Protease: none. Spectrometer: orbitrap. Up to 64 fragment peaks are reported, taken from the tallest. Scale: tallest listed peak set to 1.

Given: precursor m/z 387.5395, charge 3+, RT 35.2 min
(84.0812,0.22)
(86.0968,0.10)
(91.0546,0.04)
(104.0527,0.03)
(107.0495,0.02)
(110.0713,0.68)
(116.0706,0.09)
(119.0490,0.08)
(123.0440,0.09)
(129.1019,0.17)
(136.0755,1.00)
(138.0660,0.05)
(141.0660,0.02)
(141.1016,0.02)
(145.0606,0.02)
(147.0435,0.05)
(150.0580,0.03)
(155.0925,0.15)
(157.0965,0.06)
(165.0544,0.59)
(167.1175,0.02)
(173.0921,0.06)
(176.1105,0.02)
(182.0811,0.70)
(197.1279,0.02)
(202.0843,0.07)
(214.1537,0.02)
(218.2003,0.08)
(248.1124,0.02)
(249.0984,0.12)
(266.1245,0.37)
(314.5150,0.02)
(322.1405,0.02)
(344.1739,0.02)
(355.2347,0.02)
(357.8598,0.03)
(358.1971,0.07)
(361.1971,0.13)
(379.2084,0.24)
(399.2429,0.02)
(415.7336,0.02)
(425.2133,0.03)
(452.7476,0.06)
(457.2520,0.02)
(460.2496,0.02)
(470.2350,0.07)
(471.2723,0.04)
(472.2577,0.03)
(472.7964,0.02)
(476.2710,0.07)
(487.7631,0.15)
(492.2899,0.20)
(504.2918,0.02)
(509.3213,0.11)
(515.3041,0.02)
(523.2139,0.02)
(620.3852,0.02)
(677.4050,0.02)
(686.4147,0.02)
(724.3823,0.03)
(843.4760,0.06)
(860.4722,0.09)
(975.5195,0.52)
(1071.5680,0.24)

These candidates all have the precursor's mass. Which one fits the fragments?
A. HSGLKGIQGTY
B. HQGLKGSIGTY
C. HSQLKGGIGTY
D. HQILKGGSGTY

Option D, HQILKGGSGTY. Matches (b and y ions) = 1 for A, 2 for B, 1 for C and 6 for D.

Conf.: confident
Fragment ions: 182.0811 y1 +Y; 266.1245 b2 +HQ; 379.2084 b3 +I; 492.2899 b4 +L; 620.3852 b5 +K; 677.4050 b6 +G; 322.1405 y3-H2O; 523.2139 y6-H2O; 248.1124 b2-H2O; 249.0984 b2-NH3; 361.1971 b3-H2O; 860.4722 b9-H2O; 145.0606 internal GS; 355.2347 internal QIL; 84.0812 Imm-K-NH3; 86.0968 Imm-L/I; 110.0713 Imm-H; 136.0755 Imm-Y